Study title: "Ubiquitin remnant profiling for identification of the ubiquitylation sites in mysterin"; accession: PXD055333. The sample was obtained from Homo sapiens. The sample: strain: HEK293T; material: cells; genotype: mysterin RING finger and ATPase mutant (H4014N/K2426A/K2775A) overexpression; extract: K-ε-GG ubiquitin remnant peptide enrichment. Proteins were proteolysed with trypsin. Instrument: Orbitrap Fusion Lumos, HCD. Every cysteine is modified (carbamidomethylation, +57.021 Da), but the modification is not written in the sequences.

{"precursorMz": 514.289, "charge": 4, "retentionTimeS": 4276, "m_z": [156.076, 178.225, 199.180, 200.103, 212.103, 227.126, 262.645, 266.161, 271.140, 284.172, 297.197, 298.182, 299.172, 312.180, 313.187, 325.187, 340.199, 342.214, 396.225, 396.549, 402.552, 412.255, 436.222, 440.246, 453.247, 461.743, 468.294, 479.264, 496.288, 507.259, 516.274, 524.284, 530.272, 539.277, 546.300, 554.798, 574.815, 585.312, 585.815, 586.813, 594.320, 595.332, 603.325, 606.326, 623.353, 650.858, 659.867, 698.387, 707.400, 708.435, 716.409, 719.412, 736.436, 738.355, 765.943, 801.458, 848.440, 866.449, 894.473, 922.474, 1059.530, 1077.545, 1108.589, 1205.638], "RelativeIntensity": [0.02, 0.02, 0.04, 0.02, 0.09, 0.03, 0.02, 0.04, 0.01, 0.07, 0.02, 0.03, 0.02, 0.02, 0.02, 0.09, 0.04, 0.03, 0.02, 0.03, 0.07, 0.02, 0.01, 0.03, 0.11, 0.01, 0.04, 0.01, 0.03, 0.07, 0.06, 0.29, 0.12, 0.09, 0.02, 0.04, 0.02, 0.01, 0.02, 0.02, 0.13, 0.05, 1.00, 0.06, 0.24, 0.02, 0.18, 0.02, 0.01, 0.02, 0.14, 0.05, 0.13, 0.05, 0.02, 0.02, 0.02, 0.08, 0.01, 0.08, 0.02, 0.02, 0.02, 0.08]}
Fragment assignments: 623.353: y5, 312.180: y5(2+), 736.436: y6 +L, 1205.638: b10, 603.325: b10(2+), 402.552: b10(3+), 659.867: b11(2+) +L, 440.246: b11(3+), 716.409: b12(2+) +L, 606.326: y5-NH3, 719.412: y6-NH3, 156.076: b3-NH3(2+), 516.274: b9-H2O(2+), 594.320: b10-H2O(2+), 650.858: b11-H2O(2+), 707.400: b12-H2O(2+), 585.312: internal PDFPK
Plausible peptides:
- GRNHPDFPKRLLTAYIR (less likely, 30%)